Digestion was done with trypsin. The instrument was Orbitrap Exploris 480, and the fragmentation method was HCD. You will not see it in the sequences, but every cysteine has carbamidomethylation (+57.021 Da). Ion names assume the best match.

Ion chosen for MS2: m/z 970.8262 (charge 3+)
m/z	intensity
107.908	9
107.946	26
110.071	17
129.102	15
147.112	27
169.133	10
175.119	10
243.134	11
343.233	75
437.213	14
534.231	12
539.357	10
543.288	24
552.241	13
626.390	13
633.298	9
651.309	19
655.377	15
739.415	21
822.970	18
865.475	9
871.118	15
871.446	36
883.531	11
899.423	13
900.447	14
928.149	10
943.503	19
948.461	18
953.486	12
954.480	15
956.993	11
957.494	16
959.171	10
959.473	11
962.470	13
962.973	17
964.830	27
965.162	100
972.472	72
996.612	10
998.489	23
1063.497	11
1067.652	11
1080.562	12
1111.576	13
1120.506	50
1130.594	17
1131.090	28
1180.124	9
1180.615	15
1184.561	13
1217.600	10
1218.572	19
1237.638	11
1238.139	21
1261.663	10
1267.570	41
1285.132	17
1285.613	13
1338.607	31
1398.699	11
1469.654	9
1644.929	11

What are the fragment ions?
110.071 -> immonium H, 129.102 -> y1-18, 147.112 -> y1, 343.233 -> y3, 437.213 -> b4, 534.231 -> b5-18, 539.357 -> y5, 552.241 -> b5, 626.390 -> y6, 633.298 -> b6-18, 651.309 -> b6, 655.377 -> y12^2+, 883.531 -> y8, 899.423 -> b8, 900.447 -> y16^2+, 948.461 -> y17-17^2+, 956.993 -> y17^2+, 957.494 -> y17^2+ iso1, 964.830 -> p-18^3+, 965.162 -> p-17^3+, 996.612 -> y9, 998.489 -> b9, 1067.652 -> y10, 1111.576 -> b10, 1130.594 -> y20^2+, 1131.090 -> y20^2+ iso1, 1180.124 -> y21^2+, 1180.615 -> y21^2+ iso1, 1237.638 -> y22^2+, 1238.139 -> y22^2+ iso1, 1469.654 -> b13-17

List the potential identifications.
EGIHDVTFVLCNTDNQALKESPVPVK (confidence 0.99)

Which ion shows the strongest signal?
m/z 965.162 is assigned as p-17^3+, that is, the whole peptide after loss of ammonia.

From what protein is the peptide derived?
Cell division protein FtsZ (ftsZ, A0A412YLW5, Bacteroides intestinalis), residues 36 to 61.

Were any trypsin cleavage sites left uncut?
Uncut after K19; total 1.

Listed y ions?
y1, y3, y5, y6, y8, y9, y10, y12, y16, y17, y20, y21 and y22.